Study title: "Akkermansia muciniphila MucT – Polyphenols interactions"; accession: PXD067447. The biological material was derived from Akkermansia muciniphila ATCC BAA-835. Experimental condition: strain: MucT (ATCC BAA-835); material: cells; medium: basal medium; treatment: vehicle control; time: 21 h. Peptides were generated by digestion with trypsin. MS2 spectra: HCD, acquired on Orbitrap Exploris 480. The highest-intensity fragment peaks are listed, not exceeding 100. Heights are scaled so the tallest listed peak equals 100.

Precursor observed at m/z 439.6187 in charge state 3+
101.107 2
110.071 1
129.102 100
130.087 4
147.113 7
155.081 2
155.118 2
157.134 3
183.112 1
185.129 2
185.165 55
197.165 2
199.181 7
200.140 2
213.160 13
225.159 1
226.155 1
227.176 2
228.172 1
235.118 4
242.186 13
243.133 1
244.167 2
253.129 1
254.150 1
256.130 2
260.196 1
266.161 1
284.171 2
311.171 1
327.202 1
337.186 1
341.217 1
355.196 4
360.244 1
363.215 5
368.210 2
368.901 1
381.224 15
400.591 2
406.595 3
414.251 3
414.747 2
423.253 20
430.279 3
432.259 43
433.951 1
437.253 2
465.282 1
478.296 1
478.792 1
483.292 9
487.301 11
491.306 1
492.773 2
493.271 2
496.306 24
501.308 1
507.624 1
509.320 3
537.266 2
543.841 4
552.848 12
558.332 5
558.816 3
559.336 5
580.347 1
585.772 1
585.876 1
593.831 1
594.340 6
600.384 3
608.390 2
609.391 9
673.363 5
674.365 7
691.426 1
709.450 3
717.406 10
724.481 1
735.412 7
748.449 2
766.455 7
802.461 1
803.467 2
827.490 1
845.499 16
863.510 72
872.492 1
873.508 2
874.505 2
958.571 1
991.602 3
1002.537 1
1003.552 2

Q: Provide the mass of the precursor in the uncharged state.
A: By the relation M = (m/z − 1.00728) × 3, M is 1315.834 Da.

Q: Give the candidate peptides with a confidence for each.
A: VIIKPGTVKPHK
Confidence: near certain

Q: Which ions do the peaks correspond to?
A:
101.11 → imm K
110.07 → imm H
129.10 → y1-H2O
130.09 → y1-NH3
147.11 → y1
155.08 → int PG
185.17 → a2
199.18 → int II-CO
213.16 → b2
226.16 → int KP
227.18 → int II
228.17 → int VK
235.12 → int PH
242.19 → int IK
256.13 → int PGT
266.16 → y2-H2O
284.17 → y2
355.20 → int PGTV
363.22 → y3-H2O
368.90 → y10^3+
381.22 → y3
406.60 → y11^3+
423.25 → y8-H2O^2+
432.26 → y8^2+
483.29 → int PGTVK
487.30 → y9-H2O^2+
491.31 → y4-H2O
496.31 → y9^2+
509.32 → y4
543.84 → y10-H2O^2+
552.85 → y10^2+
580.35 → int PGTVKP
585.88 → b11^2+
600.38 → y11-H2O^2+
608.39 → y5
609.39 → y11^2+
691.43 → y6-H2O
748.45 → y7-H2O
766.46 → y7
845.50 → y8-H2O
863.51 → y8
991.60 → y9